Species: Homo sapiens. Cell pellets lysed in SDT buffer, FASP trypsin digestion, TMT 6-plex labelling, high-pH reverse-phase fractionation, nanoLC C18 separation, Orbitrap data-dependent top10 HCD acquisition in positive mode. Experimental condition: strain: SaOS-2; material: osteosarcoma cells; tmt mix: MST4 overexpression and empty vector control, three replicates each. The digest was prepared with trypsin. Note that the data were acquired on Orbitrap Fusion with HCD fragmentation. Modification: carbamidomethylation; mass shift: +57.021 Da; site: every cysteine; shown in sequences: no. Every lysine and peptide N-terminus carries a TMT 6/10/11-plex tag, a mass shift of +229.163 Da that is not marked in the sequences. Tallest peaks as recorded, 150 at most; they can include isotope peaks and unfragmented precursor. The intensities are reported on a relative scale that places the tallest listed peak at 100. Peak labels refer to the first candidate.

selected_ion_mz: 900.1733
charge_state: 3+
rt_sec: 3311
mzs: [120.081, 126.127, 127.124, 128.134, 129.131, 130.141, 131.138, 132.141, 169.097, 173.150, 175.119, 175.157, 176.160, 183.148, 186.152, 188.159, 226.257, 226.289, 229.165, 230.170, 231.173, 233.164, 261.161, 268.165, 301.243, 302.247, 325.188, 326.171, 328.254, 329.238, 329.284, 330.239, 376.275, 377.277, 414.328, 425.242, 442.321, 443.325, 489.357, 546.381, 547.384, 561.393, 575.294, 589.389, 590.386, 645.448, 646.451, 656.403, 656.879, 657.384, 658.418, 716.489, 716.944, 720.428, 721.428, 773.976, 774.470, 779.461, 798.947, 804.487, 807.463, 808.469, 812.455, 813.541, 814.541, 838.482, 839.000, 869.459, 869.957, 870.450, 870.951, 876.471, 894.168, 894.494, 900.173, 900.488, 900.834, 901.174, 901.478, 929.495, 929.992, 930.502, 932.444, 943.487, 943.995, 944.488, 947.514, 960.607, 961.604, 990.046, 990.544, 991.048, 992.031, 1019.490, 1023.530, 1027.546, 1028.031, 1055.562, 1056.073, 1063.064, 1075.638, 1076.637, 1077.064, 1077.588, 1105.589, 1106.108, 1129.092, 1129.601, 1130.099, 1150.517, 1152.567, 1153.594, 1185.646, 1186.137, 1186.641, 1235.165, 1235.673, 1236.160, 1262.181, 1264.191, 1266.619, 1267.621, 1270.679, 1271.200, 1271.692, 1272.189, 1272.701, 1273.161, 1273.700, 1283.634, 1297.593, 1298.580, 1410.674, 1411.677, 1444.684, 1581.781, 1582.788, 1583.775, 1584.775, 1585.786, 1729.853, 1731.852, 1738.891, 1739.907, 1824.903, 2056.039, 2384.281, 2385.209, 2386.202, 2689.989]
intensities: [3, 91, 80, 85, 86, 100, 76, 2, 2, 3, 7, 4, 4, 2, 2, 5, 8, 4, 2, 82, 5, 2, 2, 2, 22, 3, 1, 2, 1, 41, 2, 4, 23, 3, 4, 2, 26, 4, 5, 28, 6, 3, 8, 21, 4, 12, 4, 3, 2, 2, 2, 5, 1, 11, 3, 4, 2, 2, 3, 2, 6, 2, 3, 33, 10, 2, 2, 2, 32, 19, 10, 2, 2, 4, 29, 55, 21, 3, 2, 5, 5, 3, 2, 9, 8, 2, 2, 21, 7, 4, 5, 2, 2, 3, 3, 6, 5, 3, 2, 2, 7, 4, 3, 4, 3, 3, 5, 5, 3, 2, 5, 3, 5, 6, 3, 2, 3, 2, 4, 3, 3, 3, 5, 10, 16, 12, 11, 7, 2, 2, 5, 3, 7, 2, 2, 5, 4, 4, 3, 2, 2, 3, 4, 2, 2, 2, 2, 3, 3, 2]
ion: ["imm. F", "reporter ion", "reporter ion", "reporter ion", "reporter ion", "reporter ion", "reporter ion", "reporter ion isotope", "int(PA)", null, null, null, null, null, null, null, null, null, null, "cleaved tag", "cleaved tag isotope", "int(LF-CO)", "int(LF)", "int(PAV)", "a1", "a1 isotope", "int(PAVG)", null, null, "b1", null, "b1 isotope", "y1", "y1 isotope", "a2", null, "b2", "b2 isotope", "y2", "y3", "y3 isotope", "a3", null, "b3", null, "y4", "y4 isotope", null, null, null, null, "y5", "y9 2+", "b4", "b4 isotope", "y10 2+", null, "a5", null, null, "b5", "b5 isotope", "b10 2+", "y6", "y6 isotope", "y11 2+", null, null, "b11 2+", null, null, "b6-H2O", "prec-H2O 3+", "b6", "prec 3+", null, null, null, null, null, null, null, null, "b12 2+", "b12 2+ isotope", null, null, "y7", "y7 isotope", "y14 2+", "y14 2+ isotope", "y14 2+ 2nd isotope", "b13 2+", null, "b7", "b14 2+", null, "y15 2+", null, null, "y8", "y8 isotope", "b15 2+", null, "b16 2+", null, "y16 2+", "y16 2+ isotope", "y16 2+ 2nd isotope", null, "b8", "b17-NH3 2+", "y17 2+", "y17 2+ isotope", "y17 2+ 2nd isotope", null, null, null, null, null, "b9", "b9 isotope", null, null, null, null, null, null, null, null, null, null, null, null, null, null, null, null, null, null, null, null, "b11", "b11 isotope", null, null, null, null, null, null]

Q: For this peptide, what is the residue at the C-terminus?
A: It is lysine (K).

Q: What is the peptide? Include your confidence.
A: VLFMSSEENKDFPAVGLK
Probability: 0.99

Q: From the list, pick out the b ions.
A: b1, b2, b3, b4, b5, b6, b7, b8, b9, b10, b11, b12, b13, b14, b15 and b16.

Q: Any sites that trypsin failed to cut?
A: Count: 1. Location: after K10.